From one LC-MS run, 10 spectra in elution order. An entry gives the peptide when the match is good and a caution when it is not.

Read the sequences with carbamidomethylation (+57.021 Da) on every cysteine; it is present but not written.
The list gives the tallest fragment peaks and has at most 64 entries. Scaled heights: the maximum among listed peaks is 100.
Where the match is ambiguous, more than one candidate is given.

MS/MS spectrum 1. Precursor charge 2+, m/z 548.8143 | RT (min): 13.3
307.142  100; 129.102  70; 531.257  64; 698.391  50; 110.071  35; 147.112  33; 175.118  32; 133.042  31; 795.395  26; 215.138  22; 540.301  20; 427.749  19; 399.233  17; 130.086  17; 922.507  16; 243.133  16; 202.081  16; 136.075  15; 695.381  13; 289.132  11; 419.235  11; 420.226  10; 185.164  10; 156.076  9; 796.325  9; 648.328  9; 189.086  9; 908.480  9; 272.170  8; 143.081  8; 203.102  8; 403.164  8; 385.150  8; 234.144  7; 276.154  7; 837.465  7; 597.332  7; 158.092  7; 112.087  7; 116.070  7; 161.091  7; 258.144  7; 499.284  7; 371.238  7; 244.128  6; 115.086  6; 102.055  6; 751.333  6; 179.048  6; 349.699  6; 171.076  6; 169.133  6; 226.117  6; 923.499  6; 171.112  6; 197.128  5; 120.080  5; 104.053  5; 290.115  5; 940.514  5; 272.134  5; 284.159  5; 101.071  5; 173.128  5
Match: LERPAQINR (65%) or something else (35%)
Neutral mass: 1095.614 Da
Peak labels:
307.142  100 "unassigned"; 129.102  70 "unassigned"; 531.257  64 "unassigned"; 698.391  50 "y6"; 110.071  35 "unassigned"; 147.112  33 "unassigned"; 175.118  32 "y1"; 133.042  31 "unassigned"; 795.395  26 "unassigned"; 215.138  22 "a2"; 540.301  20 "parent-17^2"; 427.749  19 "y7^2"; 399.233  17 "b3"; 130.086  17 "unassigned"; 922.507  16 "b8"; 243.133  16 "b2"; 202.081  16 "unassigned"; 136.075  15 "unassigned"; 695.381  13 "b6"; 289.132  11 "unassigned"; 419.235  11 "y7-17^2"; 420.226  10 "unassigned"; 185.164  10 "unassigned"; 156.076  9 "unassigned"; 796.325  9 "unassigned"; 648.328  9 "unassigned"; 189.086  9 "unassigned"; 908.480  9 "unassigned"; 272.170  8 "unassigned"; 143.081  8 "unassigned"; 203.102  8 "unassigned"; 403.164  8 "unassigned"; 385.150  8 "unassigned"; 234.144  7 "unassigned"; 276.154  7 "unassigned"; 837.465  7 "y7-17"; 597.332  7 "unassigned"; 158.092  7 "y1-17"; 112.087  7 "Imm-R-17"; 116.070  7 "unassigned"; 161.091  7 "unassigned"; 258.144  7 "unassigned"; 499.284  7 "unassigned"; 371.238  7 "a3"; 244.128  6 "unassigned"; 115.086  6 "unassigned"; 102.055  6 "Imm-E"; 751.333  6 "unassigned"; 179.048  6 "unassigned"; 349.699  6 "y6^2"; 171.076  6 "unassigned"; 169.133  6 "unassigned"; 226.117  6 "unassigned"; 923.499  6 "unassigned"; 171.112  6 "unassigned"; 197.128  5 "unassigned"; 120.080  5 "unassigned"; 104.053  5 "unassigned"; 290.115  5 "unassigned"; 940.514  5 "unassigned"; 272.134  5 "y2-17"; 284.159  5 "unassigned"; 101.071  5 "Imm-Q"; 173.128  5 "unassigned"

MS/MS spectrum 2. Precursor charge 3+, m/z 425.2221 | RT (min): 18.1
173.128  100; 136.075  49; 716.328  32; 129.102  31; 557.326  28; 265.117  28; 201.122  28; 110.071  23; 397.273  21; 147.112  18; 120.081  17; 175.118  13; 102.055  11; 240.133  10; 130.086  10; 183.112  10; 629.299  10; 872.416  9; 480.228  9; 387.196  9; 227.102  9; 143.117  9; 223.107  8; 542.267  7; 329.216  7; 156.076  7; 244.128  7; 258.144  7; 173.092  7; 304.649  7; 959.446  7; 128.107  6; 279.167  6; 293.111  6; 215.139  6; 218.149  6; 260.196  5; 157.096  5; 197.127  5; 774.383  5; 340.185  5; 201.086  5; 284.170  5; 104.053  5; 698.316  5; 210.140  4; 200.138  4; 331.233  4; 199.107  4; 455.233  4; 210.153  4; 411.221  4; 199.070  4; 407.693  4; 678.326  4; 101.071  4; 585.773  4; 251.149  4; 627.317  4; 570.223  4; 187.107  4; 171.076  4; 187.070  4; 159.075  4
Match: unassigned
Neutral mass: 1272.644 Da

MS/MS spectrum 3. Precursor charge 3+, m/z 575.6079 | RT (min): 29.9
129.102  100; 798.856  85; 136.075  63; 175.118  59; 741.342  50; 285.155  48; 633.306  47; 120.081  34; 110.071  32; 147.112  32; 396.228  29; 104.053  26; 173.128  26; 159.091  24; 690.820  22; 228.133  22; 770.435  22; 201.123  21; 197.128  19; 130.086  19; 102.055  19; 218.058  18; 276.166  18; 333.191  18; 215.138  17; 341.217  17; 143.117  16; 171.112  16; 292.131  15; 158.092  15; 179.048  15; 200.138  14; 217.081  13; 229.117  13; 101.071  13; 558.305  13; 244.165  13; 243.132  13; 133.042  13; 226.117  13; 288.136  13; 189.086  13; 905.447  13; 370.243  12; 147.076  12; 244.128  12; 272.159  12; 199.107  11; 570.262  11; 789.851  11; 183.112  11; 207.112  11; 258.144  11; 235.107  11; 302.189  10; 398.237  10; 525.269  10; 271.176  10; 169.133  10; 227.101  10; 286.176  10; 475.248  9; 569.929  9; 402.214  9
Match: not identified
Neutral mass: 1723.802 Da

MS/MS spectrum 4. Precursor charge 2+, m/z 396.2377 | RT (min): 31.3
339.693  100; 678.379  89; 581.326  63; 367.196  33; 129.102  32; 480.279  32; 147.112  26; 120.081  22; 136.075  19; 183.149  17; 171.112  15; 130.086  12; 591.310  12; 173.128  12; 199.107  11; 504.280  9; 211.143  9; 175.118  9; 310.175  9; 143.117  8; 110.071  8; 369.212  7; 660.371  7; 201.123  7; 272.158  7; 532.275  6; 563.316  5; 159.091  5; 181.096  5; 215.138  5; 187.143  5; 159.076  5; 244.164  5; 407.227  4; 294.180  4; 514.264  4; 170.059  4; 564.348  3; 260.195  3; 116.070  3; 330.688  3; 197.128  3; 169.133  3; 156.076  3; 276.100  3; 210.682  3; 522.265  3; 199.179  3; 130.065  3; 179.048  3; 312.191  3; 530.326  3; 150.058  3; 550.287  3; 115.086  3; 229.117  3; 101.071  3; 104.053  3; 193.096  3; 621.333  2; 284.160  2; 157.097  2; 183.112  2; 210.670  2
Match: LPTLGYK (90%)
Mass error: +2.5 ppm
Explained intensity: 76%
Neutral mass: 790.461 Da
Peak labels:
339.693  100 "y6^2"; 678.379  89 "y6"; 581.326  63 "y5"; 367.196  33 "y3"; 129.102  32 "y1-18"; 480.279  32 "y4"; 147.112  26 "y1"; 120.081  22 "unassigned"; 136.075  19 "Imm-Y"; 183.149  17 "a2"; 171.112  15 "internal LG"; 130.086  12 "y1-17"; 591.310  12 "unassigned"; 173.128  12 "unassigned"; 199.107  11 "internal PT"; 504.280  9 "unassigned"; 211.143  9 "b2"; 175.118  9 "unassigned"; 310.175  9 "y2"; 143.117  8 "internal LG-28"; 110.071  8 "unassigned"; 369.212  7 "internal PTLG"; 660.371  7 "y6-18"; 201.123  7 "unassigned"; 272.158  7 "internal TLG"; 532.275  6 "internal PTLGY"; 563.316  5 "y5-18"; 159.091  5 "unassigned"; 181.096  5 "internal PT-18"; 215.138  5 "internal TL"; 187.143  5 "internal TL-28"; 159.076  5 "unassigned"; 244.164  5 "unassigned"; 407.227  4 "unassigned"; 294.180  4 "b3-18"; 514.264  4 "unassigned"; 170.059  4 "unassigned"; 564.348  3 "unassigned"; 260.195  3 "unassigned"; 116.070  3 "unassigned"; 330.688  3 "y6-18^2"; 197.128  3 "internal TL-18"; 169.133  3 "unassigned"; 156.076  3 "unassigned"; 276.100  3 "unassigned"; 210.682  3 "unassigned"; 522.265  3 "unassigned"; 199.179  3 "unassigned"; 130.065  3 "unassigned"; 179.048  3 "unassigned"; 312.191  3 "b3"; 530.326  3 "unassigned"; 150.058  3 "unassigned"; 550.287  3 "unassigned"; 115.086  3 "unassigned"; 229.117  3 "unassigned"; 101.071  3 "unassigned"; 104.053  3 "unassigned"; 193.096  3 "unassigned"; 621.333  2 "unassigned"; 284.160  2 "unassigned"; 157.097  2 "unassigned"; 183.112  2 "unassigned"; 210.670  2 "unassigned"

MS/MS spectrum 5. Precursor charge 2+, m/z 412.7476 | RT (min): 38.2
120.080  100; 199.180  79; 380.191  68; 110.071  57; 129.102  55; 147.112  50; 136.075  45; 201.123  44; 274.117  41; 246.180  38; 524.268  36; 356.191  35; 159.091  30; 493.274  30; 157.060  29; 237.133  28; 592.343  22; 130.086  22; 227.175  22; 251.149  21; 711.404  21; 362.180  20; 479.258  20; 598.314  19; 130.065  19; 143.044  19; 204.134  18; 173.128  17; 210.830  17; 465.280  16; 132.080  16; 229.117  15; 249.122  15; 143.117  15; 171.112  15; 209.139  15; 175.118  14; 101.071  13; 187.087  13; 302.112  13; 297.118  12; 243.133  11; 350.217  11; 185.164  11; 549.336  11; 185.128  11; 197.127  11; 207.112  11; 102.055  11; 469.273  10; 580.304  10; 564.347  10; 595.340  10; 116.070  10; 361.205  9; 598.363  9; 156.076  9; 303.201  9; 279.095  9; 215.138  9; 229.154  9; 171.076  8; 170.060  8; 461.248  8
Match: LIEPQPK (60%) or something else (40%)
Neutral mass: 823.481 Da
Peak labels:
120.080  100 "unassigned"; 199.180  79 "a2"; 380.191  68 "unassigned"; 110.071  57 "unassigned"; 129.102  55 "y1-18"; 147.112  50 "y1"; 136.075  45 "unassigned"; 201.123  44 "unassigned"; 274.117  41 "unassigned"; 246.180  38 "unassigned"; 524.268  36 "unassigned"; 356.191  35 "unassigned"; 159.091  30 "unassigned"; 493.274  30 "unassigned"; 157.060  29 "unassigned"; 237.133  28 "unassigned"; 592.343  22 "unassigned"; 130.086  22 "y1-17"; 227.175  22 "b2"; 251.149  21 "unassigned"; 711.404  21 "y6"; 362.180  20 "unassigned"; 479.258  20 "unassigned"; 598.314  19 "y5"; 130.065  19 "unassigned"; 143.044  19 "unassigned"; 204.134  18 "unassigned"; 173.128  17 "unassigned"; 210.830  17 "unassigned"; 465.280  16 "unassigned"; 132.080  16 "unassigned"; 229.117  15 "unassigned"; 249.122  15 "unassigned"; 143.117  15 "unassigned"; 171.112  15 "unassigned"; 209.139  15 "unassigned"; 175.118  14 "unassigned"; 101.071  13 "Imm-Q"; 187.087  13 "unassigned"; 302.112  13 "unassigned"; 297.118  12 "unassigned"; 243.133  11 "unassigned"; 350.217  11 "unassigned"; 185.164  11 "unassigned"; 549.336  11 "unassigned"; 185.128  11 "unassigned"; 197.127  11 "unassigned"; 207.112  11 "unassigned"; 102.055  11 "Imm-E"; 469.273  10 "y4"; 580.304  10 "y5-18"; 564.347  10 "unassigned"; 595.340  10 "unassigned"; 116.070  10 "unassigned"; 361.205  9 "unassigned"; 598.363  9 "unassigned"; 156.076  9 "unassigned"; 303.201  9 "unassigned"; 279.095  9 "unassigned"; 215.138  9 "unassigned"; 229.154  9 "unassigned"; 171.076  8 "unassigned"; 170.060  8 "unassigned"; 461.248  8 "unassigned"

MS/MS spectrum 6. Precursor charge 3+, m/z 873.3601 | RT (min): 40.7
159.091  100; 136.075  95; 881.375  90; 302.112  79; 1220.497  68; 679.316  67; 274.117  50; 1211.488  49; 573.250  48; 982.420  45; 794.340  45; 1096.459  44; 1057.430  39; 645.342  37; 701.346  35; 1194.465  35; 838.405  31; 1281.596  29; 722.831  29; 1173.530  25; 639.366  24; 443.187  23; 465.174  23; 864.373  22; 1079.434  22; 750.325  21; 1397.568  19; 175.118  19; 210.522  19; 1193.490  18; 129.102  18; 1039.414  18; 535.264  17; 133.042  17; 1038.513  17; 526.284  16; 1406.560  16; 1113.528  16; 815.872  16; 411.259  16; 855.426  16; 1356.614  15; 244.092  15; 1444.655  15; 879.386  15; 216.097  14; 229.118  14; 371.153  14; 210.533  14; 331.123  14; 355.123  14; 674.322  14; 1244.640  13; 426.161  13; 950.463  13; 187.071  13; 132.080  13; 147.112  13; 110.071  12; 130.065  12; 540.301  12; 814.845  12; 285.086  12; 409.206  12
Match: unassigned
Neutral mass: 2617.058 Da

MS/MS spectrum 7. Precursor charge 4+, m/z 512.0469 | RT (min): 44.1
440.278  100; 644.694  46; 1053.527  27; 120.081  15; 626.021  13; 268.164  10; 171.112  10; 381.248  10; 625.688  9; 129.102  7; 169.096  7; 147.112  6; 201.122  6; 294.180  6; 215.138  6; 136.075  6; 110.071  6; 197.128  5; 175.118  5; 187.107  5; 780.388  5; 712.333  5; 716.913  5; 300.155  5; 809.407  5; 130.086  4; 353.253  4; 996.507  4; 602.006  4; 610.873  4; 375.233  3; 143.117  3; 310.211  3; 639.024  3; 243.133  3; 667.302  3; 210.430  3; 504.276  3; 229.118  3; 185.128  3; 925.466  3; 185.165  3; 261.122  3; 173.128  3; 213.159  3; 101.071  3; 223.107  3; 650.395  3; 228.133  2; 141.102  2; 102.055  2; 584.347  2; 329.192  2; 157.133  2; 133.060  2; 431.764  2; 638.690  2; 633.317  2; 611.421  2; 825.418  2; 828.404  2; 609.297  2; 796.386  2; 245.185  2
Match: no confident match
Neutral mass: 2044.158 Da

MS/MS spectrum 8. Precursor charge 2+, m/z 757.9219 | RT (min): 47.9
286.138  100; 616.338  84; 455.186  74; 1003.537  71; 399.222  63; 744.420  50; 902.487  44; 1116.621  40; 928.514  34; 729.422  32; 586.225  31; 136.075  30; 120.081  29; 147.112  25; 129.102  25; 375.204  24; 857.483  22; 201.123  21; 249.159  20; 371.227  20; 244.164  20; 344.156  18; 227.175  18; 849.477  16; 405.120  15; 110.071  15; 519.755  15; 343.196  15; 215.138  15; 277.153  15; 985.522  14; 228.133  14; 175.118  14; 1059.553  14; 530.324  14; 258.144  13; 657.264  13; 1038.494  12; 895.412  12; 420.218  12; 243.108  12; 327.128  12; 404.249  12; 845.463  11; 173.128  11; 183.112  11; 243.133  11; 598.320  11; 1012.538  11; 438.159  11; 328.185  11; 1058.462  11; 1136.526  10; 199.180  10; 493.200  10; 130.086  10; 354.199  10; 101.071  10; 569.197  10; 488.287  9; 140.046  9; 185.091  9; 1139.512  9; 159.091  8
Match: no confident match
Neutral mass: 1513.829 Da

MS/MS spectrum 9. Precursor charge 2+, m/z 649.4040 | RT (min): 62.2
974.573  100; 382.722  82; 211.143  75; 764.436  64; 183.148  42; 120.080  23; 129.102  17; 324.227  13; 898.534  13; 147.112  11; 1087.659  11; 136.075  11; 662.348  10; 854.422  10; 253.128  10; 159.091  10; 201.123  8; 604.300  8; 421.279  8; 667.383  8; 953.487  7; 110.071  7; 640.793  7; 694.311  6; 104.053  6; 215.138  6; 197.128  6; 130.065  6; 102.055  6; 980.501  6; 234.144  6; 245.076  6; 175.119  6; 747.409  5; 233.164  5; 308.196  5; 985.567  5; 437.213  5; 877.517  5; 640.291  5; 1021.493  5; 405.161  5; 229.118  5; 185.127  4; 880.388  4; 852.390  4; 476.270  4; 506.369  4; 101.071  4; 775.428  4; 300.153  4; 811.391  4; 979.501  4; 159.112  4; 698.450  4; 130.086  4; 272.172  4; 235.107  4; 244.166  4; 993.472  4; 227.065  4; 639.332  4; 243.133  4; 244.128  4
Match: IPIPIPPLANPR (95%)
Mass error: +1.3 ppm
Explained intensity: 58%
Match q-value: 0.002
Neutral mass: 1296.793 Da
Peak labels:
974.573  100 "y9"; 382.722  82 "y7^2"; 211.143  75 "b2"; 764.436  64 "y7"; 183.148  42 "a2"; 120.080  23 "unassigned"; 129.102  17 "unassigned"; 324.227  13 "b3"; 898.534  13 "unassigned"; 147.112  11 "unassigned"; 1087.659  11 "y10"; 136.075  11 "unassigned"; 662.348  10 "unassigned"; 854.422  10 "unassigned"; 253.128  10 "unassigned"; 159.091  10 "unassigned"; 201.123  8 "unassigned"; 604.300  8 "unassigned"; 421.279  8 "b4"; 667.383  8 "y6"; 953.487  7 "unassigned"; 110.071  7 "unassigned"; 640.793  7 "unassigned"; 694.311  6 "unassigned"; 104.053  6 "unassigned"; 215.138  6 "unassigned"; 197.128  6 "unassigned"; 130.065  6 "unassigned"; 102.055  6 "unassigned"; 980.501  6 "unassigned"; 234.144  6 "unassigned"; 245.076  6 "unassigned"; 175.119  6 "y1"; 747.409  5 "y7-17"; 233.164  5 "unassigned"; 308.196  5 "internal PIP"; 985.567  5 "unassigned"; 437.213  5 "unassigned"; 877.517  5 "y8"; 640.291  5 "unassigned"; 1021.493  5 "unassigned"; 405.161  5 "unassigned"; 229.118  5 "unassigned"; 185.127  4 "internal LA"; 880.388  4 "unassigned"; 852.390  4 "unassigned"; 476.270  4 "unassigned"; 506.369  4 "unassigned"; 101.071  4 "unassigned"; 775.428  4 "unassigned"; 300.153  4 "unassigned"; 811.391  4 "unassigned"; 979.501  4 "unassigned"; 159.112  4 "unassigned"; 698.450  4 "unassigned"; 130.086  4 "unassigned"; 272.172  4 "y2"; 235.107  4 "unassigned"; 244.166  4 "unassigned"; 993.472  4 "unassigned"; 227.065  4 "unassigned"; 639.332  4 "unassigned"; 243.133  4 "unassigned"; 244.128  4 "unassigned"

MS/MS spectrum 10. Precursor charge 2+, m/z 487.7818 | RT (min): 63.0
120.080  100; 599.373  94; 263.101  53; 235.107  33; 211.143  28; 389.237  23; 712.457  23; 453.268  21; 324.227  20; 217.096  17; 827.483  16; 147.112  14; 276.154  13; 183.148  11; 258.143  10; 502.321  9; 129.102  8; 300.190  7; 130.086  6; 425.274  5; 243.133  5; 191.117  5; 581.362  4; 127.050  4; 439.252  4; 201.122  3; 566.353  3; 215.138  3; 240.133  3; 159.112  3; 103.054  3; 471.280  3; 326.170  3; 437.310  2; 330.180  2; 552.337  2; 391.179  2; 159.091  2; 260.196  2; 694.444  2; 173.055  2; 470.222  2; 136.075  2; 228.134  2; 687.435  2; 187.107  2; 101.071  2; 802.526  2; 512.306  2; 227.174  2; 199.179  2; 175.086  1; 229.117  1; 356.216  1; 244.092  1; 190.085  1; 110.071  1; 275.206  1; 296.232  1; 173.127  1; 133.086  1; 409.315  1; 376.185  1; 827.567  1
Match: DFLPELLK (70%) or something else (30%)
Neutral mass: 973.549 Da
Peak labels:
120.080  100 "Imm-F"; 599.373  94 "y5"; 263.101  53 "b2"; 235.107  33 "a2"; 211.143  28 "internal LP"; 389.237  23 "unassigned"; 712.457  23 "y6"; 453.268  21 "internal LPEL"; 324.227  20 "unassigned"; 217.096  17 "unassigned"; 827.483  16 "unassigned"; 147.112  14 "y1"; 276.154  13 "unassigned"; 183.148  11 "internal LP-28"; 258.143  10 "unassigned"; 502.321  9 "y4"; 129.102  8 "y1-18"; 300.190  7 "y5^2"; 130.086  6 "y1-17"; 425.274  5 "unassigned"; 243.133  5 "internal EL"; 191.117  5 "unassigned"; 581.362  4 "y5-18"; 127.050  4 "unassigned"; 439.252  4 "unassigned"; 201.122  3 "unassigned"; 566.353  3 "unassigned"; 215.138  3 "internal EL-28"; 240.133  3 "unassigned"; 159.112  3 "unassigned"; 103.054  3 "unassigned"; 471.280  3 "unassigned"; 326.170  3 "unassigned"; 437.310  2 "unassigned"; 330.180  2 "unassigned"; 552.337  2 "unassigned"; 391.179  2 "unassigned"; 159.091  2 "unassigned"; 260.196  2 "y2"; 694.444  2 "y6-18"; 173.055  2 "unassigned"; 470.222  2 "unassigned"; 136.075  2 "unassigned"; 228.134  2 "unassigned"; 687.435  2 "unassigned"; 187.107  2 "unassigned"; 101.071  2 "unassigned"; 802.526  2 "unassigned"; 512.306  2 "unassigned"; 227.174  2 "internal LL"; 199.179  2 "internal LL-28"; 175.086  1 "unassigned"; 229.117  1 "unassigned"; 356.216  1 "internal ELL"; 244.092  1 "unassigned"; 190.085  1 "unassigned"; 110.071  1 "unassigned"; 275.206  1 "unassigned"; 296.232  1 "unassigned"; 173.127  1 "unassigned"; 133.086  1 "unassigned"; 409.315  1 "unassigned"; 376.185  1 "b3"; 827.567  1 "unassigned"

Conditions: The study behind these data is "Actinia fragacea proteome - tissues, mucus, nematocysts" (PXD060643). The sample is from Actinia fragacea. Conditions of this sample: extract: SDT buffer protein extract, trypsin digest. The proteins were cleaved with trypsin. The instrument in this experiment was Q Exactive HF.